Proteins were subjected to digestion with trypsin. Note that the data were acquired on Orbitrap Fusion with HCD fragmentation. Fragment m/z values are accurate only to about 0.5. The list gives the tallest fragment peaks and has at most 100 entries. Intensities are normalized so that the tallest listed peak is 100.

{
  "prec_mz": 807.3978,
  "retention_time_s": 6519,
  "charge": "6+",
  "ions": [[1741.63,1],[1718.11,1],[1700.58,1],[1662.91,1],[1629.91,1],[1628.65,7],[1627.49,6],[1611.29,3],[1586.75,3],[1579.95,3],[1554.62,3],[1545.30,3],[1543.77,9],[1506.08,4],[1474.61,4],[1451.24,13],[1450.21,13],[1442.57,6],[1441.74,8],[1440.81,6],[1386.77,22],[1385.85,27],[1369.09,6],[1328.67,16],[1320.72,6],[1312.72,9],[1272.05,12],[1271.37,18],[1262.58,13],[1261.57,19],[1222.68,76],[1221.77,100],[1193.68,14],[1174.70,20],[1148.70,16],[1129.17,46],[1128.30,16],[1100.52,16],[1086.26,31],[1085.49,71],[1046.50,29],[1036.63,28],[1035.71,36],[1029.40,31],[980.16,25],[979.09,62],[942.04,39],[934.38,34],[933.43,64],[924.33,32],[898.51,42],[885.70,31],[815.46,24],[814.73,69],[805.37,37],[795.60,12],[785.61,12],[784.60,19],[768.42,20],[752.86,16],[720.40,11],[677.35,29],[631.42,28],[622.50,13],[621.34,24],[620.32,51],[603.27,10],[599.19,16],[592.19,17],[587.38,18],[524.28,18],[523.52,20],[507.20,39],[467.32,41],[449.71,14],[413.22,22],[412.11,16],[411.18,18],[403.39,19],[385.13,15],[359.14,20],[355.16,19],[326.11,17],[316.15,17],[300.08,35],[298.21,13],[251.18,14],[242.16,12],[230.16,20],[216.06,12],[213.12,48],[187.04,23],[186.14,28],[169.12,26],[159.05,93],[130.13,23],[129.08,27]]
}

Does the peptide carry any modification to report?
No, there is none to report.

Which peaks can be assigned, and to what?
{"y3": 359.14, "y5": 587.38, "y11 2+": 720.40, "y12 2+": 784.60, "y15 2+": 979.09, "y19 2+": 1221.77, "y20 2+": 1271.37, "y21 3+": 885.70, "y22 3+": 924.33, "y23 2+": 1450.21, "y24 3+": 1029.40, "y26 2+": 1627.49, "y26 3+": 1085.49, "b2": 251.18, "b4": 507.20, "b5": 620.32, "b6": 677.35, "b7": 805.37, "b7 2+": 403.39, "b8": 933.43, "b8 2+": 467.32, "b9": 1046.50, "b10": 1174.70, "b11": 1261.57, "b11 2+": 631.42, "b14": 1586.75, "y1-H2O": 129.08, "y2-H2O": 242.16, "b5-NH3": 603.27, "b18 2+ or y16 2+": 1035.71, "y22 2+ or b24 2+": 1385.85, "imm(W)": 159.05, "b5 isotope": 621.34, "b8 isotope": 934.38, "b11 isotope": 1262.58}

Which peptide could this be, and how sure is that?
{"HLQQLGQQIQSPDLPAWEDNVGEWIEEMKEEWRHDVEVLK": 0.99}

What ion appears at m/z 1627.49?
m/z 1627.49 is identified as y26 2+, representing the last 26 residues (PAWEDNVGEWIEEMKEEWRHDVEVLK), charge 2+.

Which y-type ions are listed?
y3, y5, y11, y12, y15, y19, y20, y21, y22, y23, y24 and y26.

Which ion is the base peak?
The peak at m/z 1221.77 is the ion y19 2+, which here means the last 19 residues (GEWIEEMKEEWRHDVEVLK), charge 2+.